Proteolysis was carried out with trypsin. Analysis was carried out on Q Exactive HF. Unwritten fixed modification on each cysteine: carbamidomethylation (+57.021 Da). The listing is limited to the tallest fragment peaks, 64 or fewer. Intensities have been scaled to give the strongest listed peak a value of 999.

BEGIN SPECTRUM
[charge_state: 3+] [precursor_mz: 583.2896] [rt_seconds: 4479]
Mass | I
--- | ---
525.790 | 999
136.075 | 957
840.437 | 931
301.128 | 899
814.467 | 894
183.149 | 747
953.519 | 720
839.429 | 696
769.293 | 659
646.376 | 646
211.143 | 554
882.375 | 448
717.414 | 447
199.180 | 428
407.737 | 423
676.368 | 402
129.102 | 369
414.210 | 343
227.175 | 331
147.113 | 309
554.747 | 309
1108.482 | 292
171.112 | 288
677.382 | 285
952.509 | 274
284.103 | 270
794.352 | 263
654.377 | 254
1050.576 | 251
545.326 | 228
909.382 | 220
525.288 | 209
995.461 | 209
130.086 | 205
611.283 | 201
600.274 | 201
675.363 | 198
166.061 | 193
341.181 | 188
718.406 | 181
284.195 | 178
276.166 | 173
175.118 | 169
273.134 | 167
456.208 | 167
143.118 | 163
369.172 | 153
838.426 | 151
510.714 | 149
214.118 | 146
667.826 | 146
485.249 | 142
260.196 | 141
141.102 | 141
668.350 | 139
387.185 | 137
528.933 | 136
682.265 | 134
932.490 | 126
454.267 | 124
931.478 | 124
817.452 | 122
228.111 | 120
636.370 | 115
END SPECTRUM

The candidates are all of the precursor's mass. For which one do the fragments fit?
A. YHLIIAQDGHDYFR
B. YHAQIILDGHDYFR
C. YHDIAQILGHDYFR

Option A: YHLIIAQDGHDYFR. Counting the matched b and y ions gives 12 for A, 7 for B and 6 for C.

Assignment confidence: high
Peak annotations: imm. Y (136.075), y1 (175.118), a2 (273.134), b2 (301.128), y5++ (369.172), b3 (414.210), y3 (485.249), y8-NH3++ (510.714), y13+++ (528.933), y9++ (554.747), y4 (600.274), y10++ (611.283), y11++ (667.826), y6 (794.352), y7 (909.382), y9 (1108.482)